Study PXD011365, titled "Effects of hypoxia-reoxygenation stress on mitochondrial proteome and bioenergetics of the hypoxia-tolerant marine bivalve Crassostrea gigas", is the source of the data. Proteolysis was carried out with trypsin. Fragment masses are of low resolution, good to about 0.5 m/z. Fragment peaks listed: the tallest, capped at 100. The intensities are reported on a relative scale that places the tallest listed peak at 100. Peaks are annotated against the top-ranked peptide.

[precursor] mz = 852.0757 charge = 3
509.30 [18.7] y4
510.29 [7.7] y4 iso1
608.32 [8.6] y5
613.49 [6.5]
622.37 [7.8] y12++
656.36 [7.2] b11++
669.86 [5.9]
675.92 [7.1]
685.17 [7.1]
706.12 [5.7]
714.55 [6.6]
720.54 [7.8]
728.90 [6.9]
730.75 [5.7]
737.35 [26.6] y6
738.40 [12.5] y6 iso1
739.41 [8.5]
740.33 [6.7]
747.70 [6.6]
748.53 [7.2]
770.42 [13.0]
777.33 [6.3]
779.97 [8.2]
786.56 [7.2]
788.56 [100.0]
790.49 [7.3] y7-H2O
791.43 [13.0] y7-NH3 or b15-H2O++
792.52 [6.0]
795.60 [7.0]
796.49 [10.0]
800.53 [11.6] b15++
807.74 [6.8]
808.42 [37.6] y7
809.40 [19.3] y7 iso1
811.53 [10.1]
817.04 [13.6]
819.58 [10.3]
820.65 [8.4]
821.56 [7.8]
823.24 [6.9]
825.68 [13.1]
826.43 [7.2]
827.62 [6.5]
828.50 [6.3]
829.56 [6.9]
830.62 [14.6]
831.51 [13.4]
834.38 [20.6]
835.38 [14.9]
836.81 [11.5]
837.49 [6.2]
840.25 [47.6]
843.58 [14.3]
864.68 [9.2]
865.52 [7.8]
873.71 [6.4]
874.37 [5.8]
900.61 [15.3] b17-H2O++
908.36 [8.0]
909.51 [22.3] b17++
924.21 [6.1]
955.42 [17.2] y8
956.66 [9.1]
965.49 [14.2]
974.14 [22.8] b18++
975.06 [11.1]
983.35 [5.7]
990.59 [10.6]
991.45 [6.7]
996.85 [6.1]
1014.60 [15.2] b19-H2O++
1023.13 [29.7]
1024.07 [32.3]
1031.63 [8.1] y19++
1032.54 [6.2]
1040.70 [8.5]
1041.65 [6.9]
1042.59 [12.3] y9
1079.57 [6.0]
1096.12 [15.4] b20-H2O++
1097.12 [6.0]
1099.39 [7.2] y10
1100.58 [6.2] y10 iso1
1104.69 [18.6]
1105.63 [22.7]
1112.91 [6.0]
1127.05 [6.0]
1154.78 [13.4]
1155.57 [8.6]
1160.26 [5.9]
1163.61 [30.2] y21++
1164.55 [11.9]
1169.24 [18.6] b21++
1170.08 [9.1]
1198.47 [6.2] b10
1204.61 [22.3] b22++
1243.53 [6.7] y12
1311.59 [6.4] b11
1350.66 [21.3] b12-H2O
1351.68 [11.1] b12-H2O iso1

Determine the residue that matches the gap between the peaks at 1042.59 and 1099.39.
Here the gap is 56.80, a match for glycine (G) with its residue mass of 57.02.

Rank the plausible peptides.
DITYNPHEDLLGSGSFAEVYQAK
Chance of being right: 0.99

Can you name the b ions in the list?
b10, b11, b15, b17, b18, b21 and b22.

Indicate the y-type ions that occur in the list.
y4, y5, y6, y7, y8, y9, y10, y12, y19 and y21.

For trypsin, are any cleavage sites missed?
Zero.